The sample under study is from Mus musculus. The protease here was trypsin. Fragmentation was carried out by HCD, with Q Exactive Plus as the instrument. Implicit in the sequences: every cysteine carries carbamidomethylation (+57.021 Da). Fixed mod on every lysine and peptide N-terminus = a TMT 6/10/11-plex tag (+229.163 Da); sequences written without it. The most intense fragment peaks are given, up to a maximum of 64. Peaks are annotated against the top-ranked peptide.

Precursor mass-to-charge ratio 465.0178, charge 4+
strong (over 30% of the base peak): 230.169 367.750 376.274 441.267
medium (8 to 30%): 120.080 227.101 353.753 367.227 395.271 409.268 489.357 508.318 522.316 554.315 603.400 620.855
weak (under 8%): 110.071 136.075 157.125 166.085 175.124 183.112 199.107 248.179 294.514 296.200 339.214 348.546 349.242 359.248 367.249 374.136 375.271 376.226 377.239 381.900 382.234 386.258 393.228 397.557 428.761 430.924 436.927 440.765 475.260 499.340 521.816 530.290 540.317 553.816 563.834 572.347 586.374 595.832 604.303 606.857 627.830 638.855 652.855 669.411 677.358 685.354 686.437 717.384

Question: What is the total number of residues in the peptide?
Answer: The peptide is 9 residues long.

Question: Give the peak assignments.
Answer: 120.080 is imm. F | 199.107 is int PE-CO | 227.101 is int PE | 230.169 is intact tag | 349.242 is a1 | 359.248 is y1-NH3 | 367.750 is b2(2+) | 374.136 is int M(ox)PE | 376.274 is y1 | 377.239 is b1 | 441.267 is b3(2+) | 489.357 is y2 | 554.315 is b5(2+) | 586.374 is y3-NH3 | 603.400 is y3 | 627.830 is b6(2+) | 686.437 is y4-CH4SO

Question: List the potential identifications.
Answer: FKM(ox)PEM(ox)NIK (confidence 0.99)

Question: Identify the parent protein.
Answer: AHNAK nucleoprotein (Ahnak, E9Q616), residues 1308 to 1316.

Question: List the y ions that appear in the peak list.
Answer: y1, y2 and y3.

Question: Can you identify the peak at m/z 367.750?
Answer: At m/z 367.750: b2(2+), corresponding to the first 2 residues (FK), charge 2+.

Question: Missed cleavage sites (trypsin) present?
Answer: Missed sites: 1, after K2.